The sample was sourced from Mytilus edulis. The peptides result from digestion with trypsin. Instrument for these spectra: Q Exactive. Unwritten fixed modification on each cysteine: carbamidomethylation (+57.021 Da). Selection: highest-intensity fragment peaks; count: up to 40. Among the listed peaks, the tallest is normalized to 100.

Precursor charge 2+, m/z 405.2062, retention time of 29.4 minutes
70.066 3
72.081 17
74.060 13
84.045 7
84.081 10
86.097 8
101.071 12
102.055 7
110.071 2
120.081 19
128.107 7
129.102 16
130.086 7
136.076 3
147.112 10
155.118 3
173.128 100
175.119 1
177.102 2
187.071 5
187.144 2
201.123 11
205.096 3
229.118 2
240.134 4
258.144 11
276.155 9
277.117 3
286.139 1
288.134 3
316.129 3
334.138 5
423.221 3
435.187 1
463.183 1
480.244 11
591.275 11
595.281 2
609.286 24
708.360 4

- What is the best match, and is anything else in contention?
  TVEGFEK (high, 99%)

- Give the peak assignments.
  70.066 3 ?
72.081 17 V immonium
74.060 13 a1
84.045 7 E-H2O immonium
84.081 10 K-NH3 immonium
86.097 8 ?
101.071 12 ?
102.055 7 E immonium
110.071 2 ?
120.081 19 F immonium
128.107 7 ?
129.102 16 y1-H2O
130.086 7 y1-NH3
136.076 3 ?
147.112 10 y1
155.118 3 ?
173.128 100 a2
175.119 1 ?
177.102 2 int(GF-CO)
187.071 5 int(EG)
187.144 2 ?
201.123 11 b2
205.096 3 int(GF)
229.118 2 int(VE)
240.134 4 ?
258.144 11 y2-H2O
276.155 9 y2
277.117 3 int(FE)
286.139 1 int(VEG)
288.134 3 ?
316.129 3 int(EGF-H2O)
334.138 5 int(EGF)
423.221 3 y3
435.187 1 ?
463.183 1 int(EGFE)
480.244 11 y4
591.275 11 y5-H2O
595.281 2 ?
609.286 24 y5
708.360 4 y6

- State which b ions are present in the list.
  b2.

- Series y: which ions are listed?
  y1, y2, y3, y4, y5 and y6.